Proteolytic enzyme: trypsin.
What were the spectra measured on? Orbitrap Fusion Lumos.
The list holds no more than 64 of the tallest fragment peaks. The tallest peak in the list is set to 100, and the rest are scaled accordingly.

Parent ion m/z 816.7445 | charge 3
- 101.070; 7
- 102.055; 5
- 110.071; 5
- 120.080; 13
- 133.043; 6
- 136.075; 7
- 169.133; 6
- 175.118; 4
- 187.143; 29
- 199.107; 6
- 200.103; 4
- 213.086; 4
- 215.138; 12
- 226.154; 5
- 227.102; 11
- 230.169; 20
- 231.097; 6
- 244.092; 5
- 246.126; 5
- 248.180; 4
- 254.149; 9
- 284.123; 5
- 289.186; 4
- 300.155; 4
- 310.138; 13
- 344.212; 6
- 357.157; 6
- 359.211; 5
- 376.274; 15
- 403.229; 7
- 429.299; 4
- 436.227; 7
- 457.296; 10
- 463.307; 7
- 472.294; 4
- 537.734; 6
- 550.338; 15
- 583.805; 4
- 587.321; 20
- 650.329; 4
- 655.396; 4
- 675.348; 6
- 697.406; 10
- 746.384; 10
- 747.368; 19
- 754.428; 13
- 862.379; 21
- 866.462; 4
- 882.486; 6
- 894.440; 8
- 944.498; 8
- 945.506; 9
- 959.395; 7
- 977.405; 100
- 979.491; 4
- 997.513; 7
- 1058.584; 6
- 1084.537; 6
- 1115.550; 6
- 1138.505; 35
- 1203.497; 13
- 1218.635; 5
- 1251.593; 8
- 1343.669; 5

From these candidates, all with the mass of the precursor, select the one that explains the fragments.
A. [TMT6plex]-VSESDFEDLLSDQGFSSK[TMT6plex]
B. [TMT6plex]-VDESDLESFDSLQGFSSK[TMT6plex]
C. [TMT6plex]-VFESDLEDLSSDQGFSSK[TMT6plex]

Which one? A, [TMT6plex]-VSESDFEDLLSDQGFSSK[TMT6plex]. Number of matched b and y ions: 12 for A, 7 for B and 8 for C.

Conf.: 0.99
Annotation:
  376.274 y1
  463.307 y2
  550.338 y3
  697.406 y4
  754.428 y5
  882.486 y6
  997.513 y7
  1084.537 y8
  747.368 b5
  894.440 b6
  1138.505 b8
  1251.593 b9
  101.070 Imm-Q
  102.055 Imm-E
  120.080 Imm-F
  230.169 cleaved tag